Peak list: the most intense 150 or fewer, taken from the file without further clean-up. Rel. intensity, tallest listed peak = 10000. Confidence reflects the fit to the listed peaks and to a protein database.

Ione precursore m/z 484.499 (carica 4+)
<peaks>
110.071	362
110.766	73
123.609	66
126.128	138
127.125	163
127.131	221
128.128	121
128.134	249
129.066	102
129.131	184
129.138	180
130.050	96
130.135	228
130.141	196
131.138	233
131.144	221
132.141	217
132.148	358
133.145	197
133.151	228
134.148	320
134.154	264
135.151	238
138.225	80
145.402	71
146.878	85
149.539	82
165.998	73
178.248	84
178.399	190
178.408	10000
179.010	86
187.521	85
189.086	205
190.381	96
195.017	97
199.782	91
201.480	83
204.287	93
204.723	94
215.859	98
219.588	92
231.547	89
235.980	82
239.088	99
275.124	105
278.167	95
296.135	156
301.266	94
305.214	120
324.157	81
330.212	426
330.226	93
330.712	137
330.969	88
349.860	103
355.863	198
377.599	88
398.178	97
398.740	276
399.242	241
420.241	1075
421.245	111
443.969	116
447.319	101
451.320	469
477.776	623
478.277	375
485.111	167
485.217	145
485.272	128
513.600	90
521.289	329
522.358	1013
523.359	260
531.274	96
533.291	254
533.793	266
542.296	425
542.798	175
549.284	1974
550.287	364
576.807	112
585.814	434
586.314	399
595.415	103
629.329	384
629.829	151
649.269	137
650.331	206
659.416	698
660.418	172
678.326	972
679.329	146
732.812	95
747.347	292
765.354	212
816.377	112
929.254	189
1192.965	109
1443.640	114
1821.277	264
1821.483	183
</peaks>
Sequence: [TMTpro]-DEESSEGTHHAK[TMTpro]
Est. probability: 99%
Molecular formula: C68[13C]14H129N19[15N]4O30 | Monoisotopic mass: 1933.9627 Da | Share of listed intensity explained: 54% | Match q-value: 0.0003 | Protein: Nipped-B-like protein (NIPBL, Q6KC79) | Species: Homo sapiens | Order taken from the database: G7-T8
Peak labels: 110.071: imm. H, 126.128: tag reporter, 127.125: tag reporter, 127.131: tag reporter, 128.128: tag reporter, 128.134: tag reporter, 129.131: tag reporter, 129.138: tag reporter, 130.135: tag reporter, 130.141: tag reporter, 131.138: tag reporter, 131.144: tag reporter, 132.141: tag reporter, 132.148: tag reporter, 133.145: tag reporter, 133.151: tag reporter, 134.148: tag reporter, 134.154: tag reporter, 135.151: tag reporter, 275.124: internal HH, 296.135: internal GTH, 305.214: intact tag, 330.212: y3^2+, 330.712: y3^2+ isotope, 398.740: y4^2+, 399.242: y4^2+ isotope, 420.241: b1, 421.245: b1 isotope, 451.320: y1, 477.776: y6^2+, 478.277: y6^2+ isotope, 521.289: a2, 522.358: y2, 523.359: y2 isotope, 531.274: b2-H2O, 533.291: y7-H2O^2+, 533.793: y7-H2O^2+ isotope, 542.296: y7^2+, 542.798: y7^2+ isotope, 549.284: b2, 550.287: b2 isotope, 576.807: y8-H2O^2+, 585.814: y8^2+, 586.314: y8^2+ isotope, 629.329: y9^2+, 629.829: y9^2+ isotope, 650.331: a3, 659.416: y3, 660.418: y3 isotope, 678.326: b3, 679.329: b3 isotope, 747.347: b4-H2O, 765.354: b4

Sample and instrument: Organism of origin: Homo sapiens. Proteolysis was carried out with trypsin. Spectra were recorded on Orbitrap Fusion Lumos using HCD fragmentation.